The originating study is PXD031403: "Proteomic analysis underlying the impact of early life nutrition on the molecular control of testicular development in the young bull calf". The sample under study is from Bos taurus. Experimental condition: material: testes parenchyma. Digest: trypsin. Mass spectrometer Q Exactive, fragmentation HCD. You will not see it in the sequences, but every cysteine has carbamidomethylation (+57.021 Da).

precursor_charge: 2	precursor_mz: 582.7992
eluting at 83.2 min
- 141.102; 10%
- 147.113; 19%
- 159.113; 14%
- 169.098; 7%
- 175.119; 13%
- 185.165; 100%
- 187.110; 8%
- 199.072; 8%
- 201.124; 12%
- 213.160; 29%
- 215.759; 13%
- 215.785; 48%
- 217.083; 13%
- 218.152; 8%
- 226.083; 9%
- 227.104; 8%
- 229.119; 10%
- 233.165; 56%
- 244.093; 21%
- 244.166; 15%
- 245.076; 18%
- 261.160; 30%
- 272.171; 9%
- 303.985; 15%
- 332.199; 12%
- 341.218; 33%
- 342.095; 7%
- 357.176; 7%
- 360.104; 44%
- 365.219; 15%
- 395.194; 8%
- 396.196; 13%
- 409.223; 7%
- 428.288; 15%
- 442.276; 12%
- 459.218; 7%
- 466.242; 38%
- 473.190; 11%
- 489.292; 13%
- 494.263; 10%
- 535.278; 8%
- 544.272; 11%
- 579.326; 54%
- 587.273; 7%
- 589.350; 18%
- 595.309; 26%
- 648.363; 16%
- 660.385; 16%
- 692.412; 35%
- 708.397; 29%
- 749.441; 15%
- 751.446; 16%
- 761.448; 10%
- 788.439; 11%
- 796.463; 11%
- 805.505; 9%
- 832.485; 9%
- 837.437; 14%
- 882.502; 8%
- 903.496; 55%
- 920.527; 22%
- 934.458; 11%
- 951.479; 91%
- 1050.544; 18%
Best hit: DEDLLLGSFR
Chance of being right: 0.99
Modified residues: none
Molecular formula: C51H81N13O18
Monoisotopic mass: 1163.5823 Da
Explained intensity: 26%
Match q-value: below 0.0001
Ion assignments:
- 141.102; 10% (?)
- 147.113; 19% (?)
- 159.113; 14% (?)
- 169.098; 7% (?)
- 175.119; 13% (y1)
- 185.165; 100% (?)
- 187.110; 8% (?)
- 199.072; 8% (?)
- 201.124; 12% (?)
- 213.160; 29% (?)
- 215.759; 13% (?)
- 215.785; 48% (?)
- 217.083; 13% (a2)
- 218.152; 8% (?)
- 226.083; 9% (?)
- 227.104; 8% (?)
- 229.119; 10% (?)
- 233.165; 56% (?)
- 244.093; 21% (?)
- 244.166; 15% (?)
- 245.076; 18% (b2)
- 261.160; 30% (?)
- 272.171; 9% (?)
- 303.985; 15% (?)
- 332.199; 12% (?)
- 341.218; 33% (?)
- 342.095; 7% (b3-H2O)
- 357.176; 7% (?)
- 360.104; 44% (b3)
- 365.219; 15% (?)
- 395.194; 8% (?)
- 396.196; 13% (?)
- 409.223; 7% (y3)
- 428.288; 15% (?)
- 442.276; 12% (?)
- 459.218; 7% (?)
- 466.242; 38% (y4)
- 473.190; 11% (b4)
- 489.292; 13% (?)
- 494.263; 10% (?)
- 535.278; 8% (?)
- 544.272; 11% (?)
- 579.326; 54% (y5)
- 587.273; 7% (?)
- 589.350; 18% (?)
- 595.309; 26% (?)
- 648.363; 16% (?)
- 660.385; 16% (?)
- 692.412; 35% (y6)
- 708.397; 29% (?)
- 749.441; 15% (?)
- 751.446; 16% (?)
- 761.448; 10% (?)
- 788.439; 11% (?)
- 796.463; 11% (?)
- 805.505; 9% (y7)
- 832.485; 9% (?)
- 837.437; 14% (?)
- 882.502; 8% (?)
- 903.496; 55% (y8-NH3)
- 920.527; 22% (y8)
- 934.458; 11% (?)
- 951.479; 91% (?)
- 1050.544; 18% (?)